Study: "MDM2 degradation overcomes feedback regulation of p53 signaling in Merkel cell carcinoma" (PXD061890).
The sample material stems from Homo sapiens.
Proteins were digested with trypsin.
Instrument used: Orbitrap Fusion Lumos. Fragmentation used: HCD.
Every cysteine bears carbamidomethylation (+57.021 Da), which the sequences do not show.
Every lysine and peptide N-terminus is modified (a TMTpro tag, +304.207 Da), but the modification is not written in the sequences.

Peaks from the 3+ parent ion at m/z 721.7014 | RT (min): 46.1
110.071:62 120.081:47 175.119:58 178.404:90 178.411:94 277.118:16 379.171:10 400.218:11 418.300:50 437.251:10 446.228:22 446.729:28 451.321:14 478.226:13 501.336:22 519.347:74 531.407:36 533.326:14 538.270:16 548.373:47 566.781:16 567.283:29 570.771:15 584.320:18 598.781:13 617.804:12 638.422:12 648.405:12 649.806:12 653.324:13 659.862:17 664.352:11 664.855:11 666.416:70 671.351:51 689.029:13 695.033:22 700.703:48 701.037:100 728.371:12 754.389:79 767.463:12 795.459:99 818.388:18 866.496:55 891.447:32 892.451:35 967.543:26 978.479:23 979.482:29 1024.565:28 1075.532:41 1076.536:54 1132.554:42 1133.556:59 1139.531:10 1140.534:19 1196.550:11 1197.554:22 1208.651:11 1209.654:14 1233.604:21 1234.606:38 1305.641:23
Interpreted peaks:
immonium H 110.07
immonium F 120.08
y(1) 175.12
int GPSH 379.17
b(1) 418.30
y(3) 437.25
y(7)-64^2+ 446.23
y(7)^2+ 478.23
b(2)-18 501.34
b(2) 519.35
y(10)-64^2+ 566.78
y(4) 584.32
y(10)^2+ 598.78
a(3) 638.42
b(3)-18 648.41
b(10)-18^2+ 664.35
b(10)-18^2+ 13C 664.86
b(3) 666.42
y(5) 671.35
y(6)-64 754.39
a(4) 767.46
b(4) 795.46
y(6) 818.39
b(5) 866.50
y(7)-64 891.45
y(7)-64 13C 892.45
b(6) 967.54
y(8)-64 978.48
y(8)-64 13C 979.48
b(7) 1024.57
y(9)-64 1075.53
y(9)-64 13C 1076.54
y(10)-64 1132.55
y(10)-64 13C 1133.56
y(9) 1139.53
y(10) 1196.55
b(9) 1208.65
b(9) 13C 1209.65
y(11)-64 1233.60
Sequence: LTFEATGPSHM(+15.99)SFYVR
Match confidence: 99%
Modified residues: oxidation on M11 | Chemical formula: C92[13C]7H148N22[15N]2O28S | Intensity explained: 63% | Backbone bonds with an ion: 13 of 15 | Source protein: Endoplasmic reticulum metallopeptidase 1 (ERMP1, Q7Z2K6) | Residues: 790-805 | Precursor neutral mass: 2162.082 Da | Residues whose order the peaks leave open: P8-S9, Y14-V15